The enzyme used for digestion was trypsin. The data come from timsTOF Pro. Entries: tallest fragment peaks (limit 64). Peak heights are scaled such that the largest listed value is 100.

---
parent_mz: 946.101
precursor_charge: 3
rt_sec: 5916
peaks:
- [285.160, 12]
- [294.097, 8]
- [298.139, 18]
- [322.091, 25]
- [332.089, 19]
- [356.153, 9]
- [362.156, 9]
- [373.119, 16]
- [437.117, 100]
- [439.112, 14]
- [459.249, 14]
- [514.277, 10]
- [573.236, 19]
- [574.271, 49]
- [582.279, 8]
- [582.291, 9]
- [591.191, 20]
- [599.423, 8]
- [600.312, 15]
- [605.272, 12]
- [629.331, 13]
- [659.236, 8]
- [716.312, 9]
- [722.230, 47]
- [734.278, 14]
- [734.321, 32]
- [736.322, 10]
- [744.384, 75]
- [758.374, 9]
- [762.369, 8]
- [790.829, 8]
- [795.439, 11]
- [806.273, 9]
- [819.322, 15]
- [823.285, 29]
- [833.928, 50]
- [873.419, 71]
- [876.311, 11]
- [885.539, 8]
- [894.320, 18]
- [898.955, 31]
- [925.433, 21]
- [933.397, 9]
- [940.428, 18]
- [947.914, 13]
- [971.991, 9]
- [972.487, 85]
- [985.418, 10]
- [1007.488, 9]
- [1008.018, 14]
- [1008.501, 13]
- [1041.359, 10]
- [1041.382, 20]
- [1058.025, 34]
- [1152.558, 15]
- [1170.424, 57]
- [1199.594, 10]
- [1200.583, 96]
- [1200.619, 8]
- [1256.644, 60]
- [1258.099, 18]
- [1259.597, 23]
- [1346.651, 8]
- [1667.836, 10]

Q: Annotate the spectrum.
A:
459.249 → y3
574.271 → y4
744.384 → y6
873.419 → y7
972.487 → y8
1199.594 → y10
600.312 → y10 2+
1256.644 → y11
833.928 → y15 2+
971.991 → y17 2+
1007.488 → y18 2+
1058.025 → y19 2+
1200.583 → y22 2+
1258.099 → y23 2+
322.091 → b2
437.117 → b3
591.191 → b5
722.230 → b6
823.285 → b7
894.320 → b8
1041.382 → b9
1170.424 → b10
373.119 → b3-CH4SO
876.311 → b8-H2O
294.097 → a2
940.428 → p-NH3 3+
298.139 → internal PEA
582.291 → internal PEALGN
605.272 → internal PGMTAF

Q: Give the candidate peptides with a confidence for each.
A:
#1 M[+15.9949]C[+71.0371]DPGMTAFEPEALGNLVEGLDFHR | 99%

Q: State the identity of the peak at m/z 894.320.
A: m/z 894.320 is assigned as b8, that is, the first 8 residues (MCDPGMTA), charge 1+.

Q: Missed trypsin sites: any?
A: Zero missed sites.

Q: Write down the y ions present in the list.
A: y3, y4, y6, y7, y8, y10, y11, y15, y17, y18, y19, y22 and y23.